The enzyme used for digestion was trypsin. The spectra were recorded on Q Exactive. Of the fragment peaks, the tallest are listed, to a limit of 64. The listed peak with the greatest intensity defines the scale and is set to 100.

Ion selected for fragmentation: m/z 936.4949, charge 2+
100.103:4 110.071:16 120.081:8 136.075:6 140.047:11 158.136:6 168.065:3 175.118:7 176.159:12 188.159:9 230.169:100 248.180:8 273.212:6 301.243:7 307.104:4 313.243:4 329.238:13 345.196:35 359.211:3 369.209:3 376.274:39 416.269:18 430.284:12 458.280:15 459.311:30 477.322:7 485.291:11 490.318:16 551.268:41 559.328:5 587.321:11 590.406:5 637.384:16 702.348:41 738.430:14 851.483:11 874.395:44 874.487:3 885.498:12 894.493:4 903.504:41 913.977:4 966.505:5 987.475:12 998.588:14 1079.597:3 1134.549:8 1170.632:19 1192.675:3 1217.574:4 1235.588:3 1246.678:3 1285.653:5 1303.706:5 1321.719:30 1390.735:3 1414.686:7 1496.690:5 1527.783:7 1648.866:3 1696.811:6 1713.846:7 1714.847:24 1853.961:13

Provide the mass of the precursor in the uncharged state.
1870.975 Da. Working: subtract the proton mass 1.00728 from the m/z, then multiply by 2.

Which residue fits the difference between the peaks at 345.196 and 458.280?
Here the gap is 113.084, a match for leucine or isoleucine (L/I) with its residue mass of 113.084.

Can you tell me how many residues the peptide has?
It has 12 residues.

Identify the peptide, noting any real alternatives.
[TMT6plex]-DIEDGDIFTFNK[TMT6plex]
Est. probability: 0.99

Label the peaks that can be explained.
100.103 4 ?
110.071 16 ?
120.081 8 immonium F
136.075 6 ?
140.047 11 ?
158.136 6 ?
168.065 3 ?
175.118 7 ?
176.159 12 ?
188.159 9 ?
230.169 100 whole tag
248.180 8 ?
273.212 6 ?
301.243 7 ?
307.104 4 ?
313.243 4 ?
329.238 13 ?
345.196 35 b_1
359.211 3 ?
369.209 3 ?
376.274 39 y_1
416.269 18 ?
430.284 12 a_2
458.280 15 b_2
459.311 30 ?
477.322 7 ?
485.291 11 ?
490.318 16 y_2
551.268 41 ?
559.328 5 a_3
587.321 11 b_3
590.406 5 ?
637.384 16 y_3
702.348 41 b_4
738.430 14 y_4
851.483 11 ?
874.395 44 b_6
874.487 3 ?
885.498 12 y_5
894.493 4 ?
903.504 41 ?
913.977 4 ?
966.505 5 ?
987.475 12 b_7
998.588 14 y_6
1079.597 3 ?
1134.549 8 b_8
1170.632 19 y_8
1192.675 3 ?
1217.574 4 b_9-H2O
1235.588 3 b_9
1246.678 3 ?
1285.653 5 y_9
1303.706 5 ?
1321.719 30 ?
1390.735 3 ?
1414.686 7 y_10
1496.690 5 b_11
1527.783 7 y_11
1648.866 3 ?
1696.811 6 ?
1713.846 7 ?
1714.847 24 ?
1853.961 13 ?

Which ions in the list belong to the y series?
y1, y2, y3, y4, y5, y6, y8, y9, y10 and y11.